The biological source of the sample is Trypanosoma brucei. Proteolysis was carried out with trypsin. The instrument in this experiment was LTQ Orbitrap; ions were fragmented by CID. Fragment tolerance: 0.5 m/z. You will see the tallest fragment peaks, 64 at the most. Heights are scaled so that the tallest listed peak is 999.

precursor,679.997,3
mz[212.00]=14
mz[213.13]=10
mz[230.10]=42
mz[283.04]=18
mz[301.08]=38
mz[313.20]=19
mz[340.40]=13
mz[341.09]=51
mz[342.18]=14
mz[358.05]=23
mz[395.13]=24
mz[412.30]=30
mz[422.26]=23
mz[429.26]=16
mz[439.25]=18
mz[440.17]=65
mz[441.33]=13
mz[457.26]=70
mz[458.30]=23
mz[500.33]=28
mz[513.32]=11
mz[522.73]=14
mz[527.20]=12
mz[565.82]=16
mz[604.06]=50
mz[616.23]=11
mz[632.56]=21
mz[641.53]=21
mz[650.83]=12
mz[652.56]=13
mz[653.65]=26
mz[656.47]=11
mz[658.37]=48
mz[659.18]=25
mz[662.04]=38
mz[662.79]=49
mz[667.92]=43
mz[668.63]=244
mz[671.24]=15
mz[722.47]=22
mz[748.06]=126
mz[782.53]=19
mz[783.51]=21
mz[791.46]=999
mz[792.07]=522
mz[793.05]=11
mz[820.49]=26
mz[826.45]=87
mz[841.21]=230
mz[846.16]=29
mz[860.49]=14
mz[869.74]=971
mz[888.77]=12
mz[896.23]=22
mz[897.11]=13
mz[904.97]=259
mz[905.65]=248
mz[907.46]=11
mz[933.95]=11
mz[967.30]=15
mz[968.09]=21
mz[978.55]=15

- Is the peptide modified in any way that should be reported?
  Yes, the following: carbamidomethylation on C7.

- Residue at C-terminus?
  K, that is, lysine.

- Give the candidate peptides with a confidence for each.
  1) DNAGVSC(+57.02)AGYFITTHLSPK, near certain

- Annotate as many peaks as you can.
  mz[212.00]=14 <?>
mz[213.13]=10 <?>
mz[230.10]=42 <b2>
mz[283.04]=18 <?>
mz[301.08]=38 <b3>
mz[313.20]=19 <?>
mz[340.40]=13 <?>
mz[341.09]=51 <b4-NH3>
mz[342.18]=14 <?>
mz[358.05]=23 <b4>
mz[395.13]=24 <?>
mz[412.30]=30 <?>
mz[422.26]=23 <?>
mz[429.26]=16 <?>
mz[439.25]=18 <?>
mz[440.17]=65 <?>
mz[441.33]=13 <?>
mz[457.26]=70 <b5>
mz[458.30]=23 <b5 13C>
mz[500.33]=28 <?>
mz[513.32]=11 <?>
mz[522.73]=14 <?>
mz[527.20]=12 <?>
mz[565.82]=16 <?>
mz[604.06]=50 <?>
mz[616.23]=11 <?>
mz[632.56]=21 <y11++>
mz[641.53]=21 <?>
mz[650.83]=12 <?>
mz[652.56]=13 <?>
mz[653.65]=26 <?>
mz[656.47]=11 <?>
mz[658.37]=48 <?>
mz[659.18]=25 <?>
mz[662.04]=38 <?>
mz[662.79]=49 <?>
mz[667.92]=43 <y12++>
mz[668.63]=244 <?>
mz[671.24]=15 <?>
mz[722.47]=22 <?>
mz[748.06]=126 <y13++>
mz[782.53]=19 <?>
mz[783.51]=21 <y7>
mz[791.46]=999 <y14++>
mz[792.07]=522 <?>
mz[793.05]=11 <?>
mz[820.49]=26 <?>
mz[826.45]=87 <?>
mz[841.21]=230 <y15++>
mz[846.16]=29 <?>
mz[860.49]=14 <?>
mz[869.74]=971 <y16++>
mz[888.77]=12 <?>
mz[896.23]=22 <?>
mz[897.11]=13 <?>
mz[904.97]=259 <y17++>
mz[905.65]=248 <?>
mz[907.46]=11 <?>
mz[933.95]=11 <?>
mz[967.30]=15 <?>
mz[968.09]=21 <?>
mz[978.55]=15 <?>

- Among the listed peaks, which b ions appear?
  b2, b3, b4 and b5.

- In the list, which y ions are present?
  y7, y11, y12, y13, y14, y15, y16 and y17.

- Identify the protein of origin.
  Aminopeptidase, putative (Tb11.02.4440, Q385B0), residues 468 to 486.